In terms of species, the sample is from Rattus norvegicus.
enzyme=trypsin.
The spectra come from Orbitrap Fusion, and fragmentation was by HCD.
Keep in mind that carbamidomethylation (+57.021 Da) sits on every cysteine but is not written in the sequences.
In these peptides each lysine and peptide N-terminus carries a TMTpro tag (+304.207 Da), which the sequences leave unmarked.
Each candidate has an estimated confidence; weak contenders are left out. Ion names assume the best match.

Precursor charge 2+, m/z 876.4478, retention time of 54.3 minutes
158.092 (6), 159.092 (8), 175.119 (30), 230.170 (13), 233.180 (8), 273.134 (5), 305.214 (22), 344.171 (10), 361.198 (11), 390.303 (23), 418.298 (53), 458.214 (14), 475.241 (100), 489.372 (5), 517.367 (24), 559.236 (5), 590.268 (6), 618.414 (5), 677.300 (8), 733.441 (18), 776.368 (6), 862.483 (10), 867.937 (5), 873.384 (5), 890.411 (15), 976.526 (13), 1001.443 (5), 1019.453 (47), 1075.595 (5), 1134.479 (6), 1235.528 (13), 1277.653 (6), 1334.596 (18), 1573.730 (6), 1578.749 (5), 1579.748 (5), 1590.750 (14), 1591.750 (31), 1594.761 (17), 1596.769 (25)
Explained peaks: 158.092 y1-NH3, 159.092 imm W, 175.119 y1, 305.214 cleaved tag, 344.171 y2-NH3, 361.198 y2, 390.303 a1, 418.298 b1, 458.214 y3-NH3, 475.241 y3, 489.372 a2, 517.367 b2, 559.236 y9-NH3²⁺, 590.268 y4, 618.414 b3, 677.300 y5, 733.441 b4, 776.368 y6, 862.483 b5, 867.937 p-NH3²⁺, 873.384 y7-NH3, 890.411 y7, 976.526 b6, 1001.443 y8-H2O, 1019.453 y8, 1075.595 b7, 1134.479 y9, 1235.528 y10, 1277.653 b9, 1334.596 y11
Ranking:
* LVTDENVSDNWR - firm, 99%
Elemental formula: C69[13C]7H119N19[15N]2O26 | Calculated monoisotopic mass: 1750.8811 Da | Error: -0.0 ppm | Backbone bonds with an ion: 11 of 11 | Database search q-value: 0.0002